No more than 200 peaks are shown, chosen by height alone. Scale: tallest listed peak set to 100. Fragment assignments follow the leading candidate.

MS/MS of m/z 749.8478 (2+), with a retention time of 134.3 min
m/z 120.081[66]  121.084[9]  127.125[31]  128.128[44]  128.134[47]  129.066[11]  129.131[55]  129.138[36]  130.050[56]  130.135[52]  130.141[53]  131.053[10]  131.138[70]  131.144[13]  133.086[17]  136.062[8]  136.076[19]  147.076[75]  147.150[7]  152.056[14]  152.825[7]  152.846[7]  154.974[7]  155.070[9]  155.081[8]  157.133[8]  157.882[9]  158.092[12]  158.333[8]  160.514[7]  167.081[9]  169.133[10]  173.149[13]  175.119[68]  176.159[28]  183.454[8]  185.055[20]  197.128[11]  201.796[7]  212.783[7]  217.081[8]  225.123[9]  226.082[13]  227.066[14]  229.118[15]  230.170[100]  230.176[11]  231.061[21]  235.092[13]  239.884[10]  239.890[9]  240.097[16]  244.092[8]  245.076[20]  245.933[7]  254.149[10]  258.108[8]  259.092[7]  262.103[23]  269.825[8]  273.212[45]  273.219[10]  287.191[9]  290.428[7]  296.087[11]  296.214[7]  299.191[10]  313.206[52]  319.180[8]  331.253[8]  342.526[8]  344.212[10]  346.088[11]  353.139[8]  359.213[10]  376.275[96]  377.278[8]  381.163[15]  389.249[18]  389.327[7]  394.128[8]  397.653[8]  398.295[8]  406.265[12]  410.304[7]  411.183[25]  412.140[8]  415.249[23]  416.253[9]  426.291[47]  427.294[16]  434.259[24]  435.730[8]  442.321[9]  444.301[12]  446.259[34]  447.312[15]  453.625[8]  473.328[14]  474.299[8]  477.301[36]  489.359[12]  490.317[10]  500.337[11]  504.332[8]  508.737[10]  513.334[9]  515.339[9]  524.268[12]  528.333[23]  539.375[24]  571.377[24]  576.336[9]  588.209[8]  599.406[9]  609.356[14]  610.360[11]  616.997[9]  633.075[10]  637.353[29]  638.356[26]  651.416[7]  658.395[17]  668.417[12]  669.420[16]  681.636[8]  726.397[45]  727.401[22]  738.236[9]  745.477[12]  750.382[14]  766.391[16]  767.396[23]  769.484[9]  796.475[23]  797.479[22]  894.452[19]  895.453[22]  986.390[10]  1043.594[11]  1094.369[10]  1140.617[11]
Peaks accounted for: 230.170 [intact tag], 147.076 [y1], 131.138 [reporter], 129.131 [reporter], 130.141 [reporter], 130.135 [reporter], 128.134 [reporter], 426.291 [b2-H3PO4], 128.128 [reporter], 129.138 [reporter], 127.125 [reporter], 637.353 [b3], 411.183 [b1], 539.375 [b3-H3PO4], 262.103 [y2], 796.475 [b5-H3PO4], 797.479 [b5-H3PO4 isotope], 245.076 [y2-NH3], 894.452 [b5], 766.391 [b4], 427.294 [b2-H3PO4 isotope], 609.356 [a3], 131.144 [reporter], 668.417 [b4-H3PO4], 524.268 [b2], 129.066 [y1-H2O], 610.360 [a3 isotope], 588.209 [y5-NH3], 244.092 [y2-H2O]
Likeliest peptide: (+229.16)-T(+79.97)LLEQLDDDQ [firm, 99%]
Modified residues: a TMT 6/10/11-plex tag on the N-terminus and phosphorylation on T1; Formula: C57[13C]4H101N13[15N]O27P; Theoretical neutral mass: 1497.6803 Da; Precursor error: +0.5 ppm; Matched intensity: 35%; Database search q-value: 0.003; From protein: Pre-mRNA-processing factor 40 homolog A (PRPF40A, O75400); Position in protein: 948-957; Protein's organism: Homo sapiens; Order not shown by the fragments: L6-D8

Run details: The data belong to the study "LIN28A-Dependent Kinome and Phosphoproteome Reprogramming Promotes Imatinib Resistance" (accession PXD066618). Sample origin: Homo sapiens. Conditions of this sample: material: cells; medium: IMDM with GlutaMAX and 10% fetal bovine serum; extract: pSer/pThr phosphopeptides (Ti4+-IMAC). The protein sample was treated with trypsin for digestion. Instrument used: Q Exactive Plus. Fragmentation used: HCD.